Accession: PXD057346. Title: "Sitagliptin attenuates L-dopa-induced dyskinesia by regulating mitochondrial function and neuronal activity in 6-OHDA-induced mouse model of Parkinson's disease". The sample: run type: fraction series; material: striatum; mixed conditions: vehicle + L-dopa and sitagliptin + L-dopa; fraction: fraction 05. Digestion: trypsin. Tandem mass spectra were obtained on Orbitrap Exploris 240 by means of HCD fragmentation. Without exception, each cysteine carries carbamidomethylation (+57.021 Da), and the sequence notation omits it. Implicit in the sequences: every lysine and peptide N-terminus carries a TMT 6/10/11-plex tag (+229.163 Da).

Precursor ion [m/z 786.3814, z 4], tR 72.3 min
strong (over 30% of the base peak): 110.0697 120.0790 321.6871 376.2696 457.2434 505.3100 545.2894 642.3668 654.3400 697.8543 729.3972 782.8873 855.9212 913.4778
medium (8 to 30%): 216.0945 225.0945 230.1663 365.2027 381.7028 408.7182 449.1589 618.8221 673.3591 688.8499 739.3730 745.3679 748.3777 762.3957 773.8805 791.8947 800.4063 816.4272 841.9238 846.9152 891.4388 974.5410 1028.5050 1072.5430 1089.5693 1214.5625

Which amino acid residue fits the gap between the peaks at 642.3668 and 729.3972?
A difference of 87.0304 is observed; it matches serine (S), residue mass 87.0320.

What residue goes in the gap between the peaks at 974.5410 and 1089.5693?
Between the peaks lies a gap of 115.0283, matching aspartate (D), for which the residue mass is 115.0269.

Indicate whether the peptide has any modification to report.
No, none.

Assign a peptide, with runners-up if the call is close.
FNRDLVDFASTSQAFGEDPSSHEK [0.99]

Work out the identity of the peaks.
imm(H) 110.0697
imm(F) 120.0790
internal-SQ 216.0945
internal-SH 225.0945
cleaved tag 230.1663
y3++ 321.6871
y4++ 365.2027
y1 376.2696
b4++ 381.7028
y5++ 408.7182
internal-FGED 449.1589
y6++ 457.2434
y2 505.3100
b7++ 545.2894
b8++ 618.8221
y3 642.3668
b9++ 654.3400
b10-H2O++ 688.8499
b10++ 697.8543
y4 729.3972
b11-H2O++ 739.3730
b4-NH3 745.3679
b11++ 748.3777
b4 762.3957
b12-H2O++ 782.8873
b12++ 791.8947
y5 816.4272
b13-H2O++ 846.9152
b13++ 855.9212
b14++ 891.4388
y6 913.4778
b6 974.5410
y7 1028.5050
b7-NH3 1072.5430
b7 1089.5693
y9 1214.5625